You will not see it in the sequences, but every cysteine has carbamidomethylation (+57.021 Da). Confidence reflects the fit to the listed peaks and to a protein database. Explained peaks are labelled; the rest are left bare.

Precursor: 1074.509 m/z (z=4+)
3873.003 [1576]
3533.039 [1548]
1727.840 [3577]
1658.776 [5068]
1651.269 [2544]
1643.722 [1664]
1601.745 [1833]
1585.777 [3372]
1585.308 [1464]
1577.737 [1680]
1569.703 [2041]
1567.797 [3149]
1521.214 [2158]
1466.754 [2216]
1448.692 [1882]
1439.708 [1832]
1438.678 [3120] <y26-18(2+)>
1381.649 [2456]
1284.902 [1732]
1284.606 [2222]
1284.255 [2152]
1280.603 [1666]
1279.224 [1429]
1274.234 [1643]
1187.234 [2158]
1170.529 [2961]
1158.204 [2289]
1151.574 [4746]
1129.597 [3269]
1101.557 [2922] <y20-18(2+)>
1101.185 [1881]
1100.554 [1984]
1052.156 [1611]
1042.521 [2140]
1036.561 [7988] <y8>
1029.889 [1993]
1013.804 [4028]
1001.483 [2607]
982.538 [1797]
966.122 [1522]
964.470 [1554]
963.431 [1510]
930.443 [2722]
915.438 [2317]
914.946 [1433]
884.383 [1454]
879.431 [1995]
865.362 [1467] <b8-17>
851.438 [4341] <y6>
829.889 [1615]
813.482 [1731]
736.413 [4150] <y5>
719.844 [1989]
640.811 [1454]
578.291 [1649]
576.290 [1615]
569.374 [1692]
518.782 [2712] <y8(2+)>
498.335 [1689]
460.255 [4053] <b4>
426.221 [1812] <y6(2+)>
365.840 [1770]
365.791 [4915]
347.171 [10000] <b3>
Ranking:
1. AFQLYDSGIFDGSCGTQLDHGVVAVGYGTENGKDYWIVR - 0.60
2. another sequence or form - 0.40
Neutral mass: 4294.007 Da

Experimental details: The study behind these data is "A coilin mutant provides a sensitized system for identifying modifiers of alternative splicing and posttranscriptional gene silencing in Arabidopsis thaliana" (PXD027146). The sample comes from Arabidopsis thaliana. Conditions of this sample: strain: Col-0; material: seedlings; time: 2 weeks old. Proteolysis: trypsin. Spectra were recorded on Q Exactive using HCD fragmentation.